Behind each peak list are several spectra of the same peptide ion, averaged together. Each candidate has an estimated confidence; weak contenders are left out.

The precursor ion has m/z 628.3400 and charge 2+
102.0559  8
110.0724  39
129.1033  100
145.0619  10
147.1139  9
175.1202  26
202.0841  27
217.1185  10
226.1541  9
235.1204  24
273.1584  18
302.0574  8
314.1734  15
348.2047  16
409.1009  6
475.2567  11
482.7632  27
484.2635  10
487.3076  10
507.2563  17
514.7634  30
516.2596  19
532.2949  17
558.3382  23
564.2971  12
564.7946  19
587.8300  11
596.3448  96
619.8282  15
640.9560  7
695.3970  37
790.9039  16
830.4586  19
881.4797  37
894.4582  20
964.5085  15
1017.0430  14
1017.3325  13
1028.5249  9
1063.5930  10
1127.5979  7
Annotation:
175.1202: y1 +R
487.3076: y4 +AQI
558.3382: y5 +A
695.3970: y6 +H
348.2047: y6(2+)
881.4797: y7 +W
1028.5249: y8 +M[Oxidation]
514.7634: y8(2+)
1127.5979: y9 +V
564.2971: y9(2+)
964.5085: y8-CH4SO
482.7632: y8-CH4SO(2+)
1063.5930: y9-CH4SO
532.2949: b9-H2O(2+)
596.3448: precursor-CH4SO(2+)
619.8282: precursor-NH3(2+)
110.0724: immonium H
Best hit: KVM[Oxidation]WHAAQIR
Chance of being right: 99%
Mods: oxidation on M3 | Intensity explained: 50% | Species: Escherichia coli

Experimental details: The sample originates from Escherichia coli. Method used for fragmentation: HCD.